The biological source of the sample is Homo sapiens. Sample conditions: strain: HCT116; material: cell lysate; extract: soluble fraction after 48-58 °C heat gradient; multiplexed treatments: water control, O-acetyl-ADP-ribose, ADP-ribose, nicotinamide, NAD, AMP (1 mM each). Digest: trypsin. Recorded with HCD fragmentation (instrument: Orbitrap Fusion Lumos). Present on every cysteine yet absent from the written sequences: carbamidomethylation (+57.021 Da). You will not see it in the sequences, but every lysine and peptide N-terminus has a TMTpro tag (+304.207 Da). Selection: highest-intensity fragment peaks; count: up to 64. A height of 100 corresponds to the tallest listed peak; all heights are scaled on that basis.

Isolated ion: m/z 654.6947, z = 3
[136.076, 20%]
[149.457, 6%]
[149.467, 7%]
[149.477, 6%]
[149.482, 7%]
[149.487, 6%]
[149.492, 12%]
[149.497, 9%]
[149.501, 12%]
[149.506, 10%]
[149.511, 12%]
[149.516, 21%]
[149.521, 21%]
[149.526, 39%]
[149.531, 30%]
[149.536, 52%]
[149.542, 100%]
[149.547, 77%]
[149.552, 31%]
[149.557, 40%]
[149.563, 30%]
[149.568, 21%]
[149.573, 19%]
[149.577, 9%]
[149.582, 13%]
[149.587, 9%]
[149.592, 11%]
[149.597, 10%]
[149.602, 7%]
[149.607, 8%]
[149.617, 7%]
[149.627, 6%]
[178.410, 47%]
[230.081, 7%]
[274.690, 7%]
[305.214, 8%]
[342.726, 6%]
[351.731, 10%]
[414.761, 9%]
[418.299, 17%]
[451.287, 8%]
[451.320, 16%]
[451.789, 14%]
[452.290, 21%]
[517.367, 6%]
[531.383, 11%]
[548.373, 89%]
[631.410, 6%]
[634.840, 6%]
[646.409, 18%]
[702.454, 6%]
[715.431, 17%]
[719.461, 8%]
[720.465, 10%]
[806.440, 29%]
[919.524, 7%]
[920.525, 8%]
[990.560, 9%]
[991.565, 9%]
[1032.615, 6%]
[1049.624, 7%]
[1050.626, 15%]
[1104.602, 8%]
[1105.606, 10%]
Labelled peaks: 548.373 (y2) | 806.440 (b4) | 136.076 (imm(Y)) | 646.409 (b3) | 418.299 (b1) | 451.320 (y1) | 531.383 (b2) | 1105.606 (b7 M+1) | 991.565 (b6 M+1) | 990.560 (b6) | 920.525 (b5 M+1) | 305.214 (tag ion) | 1104.602 (b7) | 919.524 (b5) | 274.690 (y2++) | 631.410 (y3-CH4SO)
Best match: ILDCLANYM[+15.9949]PK
Posterior probability: 0.99
Modifications: oxidation on M9
Formula: C75[13C]14H146N16[15N]4O24S2
Theoretical neutral mass: 1961.0611 Da
Mass error: +0.6 ppm
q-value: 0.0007
Protein: AP-1 complex subunit beta-1 (AP1B1, Q10567)
Location: 222-232
Precursor neutral mass: 1961.062 Da
Residues whose order the peaks leave open: Y8-M9